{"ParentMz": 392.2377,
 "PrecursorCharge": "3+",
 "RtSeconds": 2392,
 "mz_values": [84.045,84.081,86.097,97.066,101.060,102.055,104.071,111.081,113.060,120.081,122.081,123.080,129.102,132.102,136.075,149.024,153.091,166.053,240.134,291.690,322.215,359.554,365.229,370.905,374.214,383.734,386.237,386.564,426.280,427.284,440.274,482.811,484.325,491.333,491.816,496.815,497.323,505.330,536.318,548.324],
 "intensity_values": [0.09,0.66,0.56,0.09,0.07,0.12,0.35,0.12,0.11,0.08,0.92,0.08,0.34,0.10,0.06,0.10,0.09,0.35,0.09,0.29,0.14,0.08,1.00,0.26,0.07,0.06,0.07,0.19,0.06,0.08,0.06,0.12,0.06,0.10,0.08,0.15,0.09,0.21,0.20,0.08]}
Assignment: KEKGAIRLLM[+15.9949]
Confidence: 0.90
Modified residues: oxidation on M10; Elemental formula: C51H95N15O14S; Theoretical neutral mass: 1173.6904 Da; Precursor mass error: +0.8 ppm; Explained intensity: 38%; Bonds covered: 3 of 9; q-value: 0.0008; Measured neutral mass: 1173.691 Da; Residues the ladder does not order: K1-K3, G4-I6, R7-L9
Peak identities: 84.045 -> Imm-E-H2O | 84.081 -> Imm-K-NH3 | 86.097 -> Imm-L/I | 102.055 -> Imm-E | 166.053 -> y1 | 240.134 -> b2-H2O | 370.905 -> precursor-CH4SO 3+ | 383.734 -> b7-NH3 2+ | 386.237 -> b3 | 386.564 -> precursor-NH3 3+ | 440.274 -> b8-NH3 2+ | 484.325 -> y4-CH4SO | 496.815 -> b9-NH3 2+ | 505.330 -> b9 2+ | 548.324 -> y4

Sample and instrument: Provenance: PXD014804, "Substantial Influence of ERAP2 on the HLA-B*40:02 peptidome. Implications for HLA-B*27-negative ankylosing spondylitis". The sample was sourced from Homo sapiens. The study asks how the aminopeptidase ERAP2 shapes the peptide repertoire presented by HLA-B*40:02, an MHC class I allele linked to ankylosing spondylitis. HLA-B*40:02-bound peptides from wild-type and CRISPR ERAP2-knockout C1R-B*40:02 transfectant cells were compared by label-free quantitative LC-MS/MS, with three independent preparations per cell line. Conditions of this sample: strain: HMy2.C1R transfected with HLA-B*40:02; material: B lymphoblastoid cells; extract: HLA class I-bound peptides (W6/32 immunoaffinity, acid elution). Which protease was used? None; the peptides were measured undigested. Recorded with HCD fragmentation (instrument: Q Exactive).